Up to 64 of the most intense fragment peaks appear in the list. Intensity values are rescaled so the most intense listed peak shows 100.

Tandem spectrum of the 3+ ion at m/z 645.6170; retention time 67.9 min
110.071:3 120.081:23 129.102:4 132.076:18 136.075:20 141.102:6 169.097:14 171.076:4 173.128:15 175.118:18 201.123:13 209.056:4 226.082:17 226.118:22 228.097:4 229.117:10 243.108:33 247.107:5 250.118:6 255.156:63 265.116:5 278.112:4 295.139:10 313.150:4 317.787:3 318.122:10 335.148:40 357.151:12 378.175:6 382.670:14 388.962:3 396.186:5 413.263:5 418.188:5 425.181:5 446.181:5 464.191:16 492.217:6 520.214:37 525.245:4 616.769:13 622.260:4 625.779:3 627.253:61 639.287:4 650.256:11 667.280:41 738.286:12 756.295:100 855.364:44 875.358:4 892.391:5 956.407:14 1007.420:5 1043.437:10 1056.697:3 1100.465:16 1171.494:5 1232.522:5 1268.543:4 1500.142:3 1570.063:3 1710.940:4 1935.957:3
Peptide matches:
1. NQNYFPAGSTVEYEC[Carbamidomethyl]R [high, 99%]
Modified residues: carbamidomethylation on C15 | Chemical formula: C83H119N23O29S | Theoretical neutral mass: 1933.8265 Da | Mass error: +1.4 ppm | Explained intensity: 76% | Bond coverage: 14 of 15 | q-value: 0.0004 | Precursor neutral mass: 1933.829 Da | Stretches of unproven order: N1-Q2
Fragment assignments: y(1)+ +R at 175.118; y(2)+ +C[Carbamidomethyl] at 335.148; y(3)+ +E at 464.191; y(4)+ +Y at 627.253; y(5)+ +E at 756.295; y(6)+ +V at 855.364; y(7)+ +T at 956.407; y(8)+ +S at 1043.437; y(9)+ +G at 1100.465; y(10)+ +A at 1171.494; y(11)+ +P at 1268.543; b(2)+ +NQ at 243.108; b(3)+ +N at 357.151; b(4)+ +Y at 520.214; b(5)+ +F at 667.280; b(8)+ +PAG at 892.391; y(2)-NH3+ at 318.122; y(3)-H2O+ at 446.181; y(5)-H2O+ at 738.286; y(11)-H2O++ at 625.779; b(2)-NH3+ at 226.082; b(5)-NH3+ at 650.256; b(8)-NH3+ at 875.358; a(4)+ at 492.217; a(5)+ at 639.287; internal PA-CO at 141.102; internal PA at 169.097; internal TV-CO at 173.128; internal TV at 201.123; internal PAG at 226.118; internal VE at 229.117; internal NY-CO at 250.118; internal NY at 278.112; internal PAGS at 313.150; internal NYF at 425.181; imm F at 120.081; imm Y at 136.075

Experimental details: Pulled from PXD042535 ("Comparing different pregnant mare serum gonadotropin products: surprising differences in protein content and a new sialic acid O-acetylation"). Sample: Equus caballus. Conditions of this sample: material: pregnant mare serum gonadotropin product; product: company D. Peptides were generated by digestion with trypsin. Analysis was carried out on Q Exactive.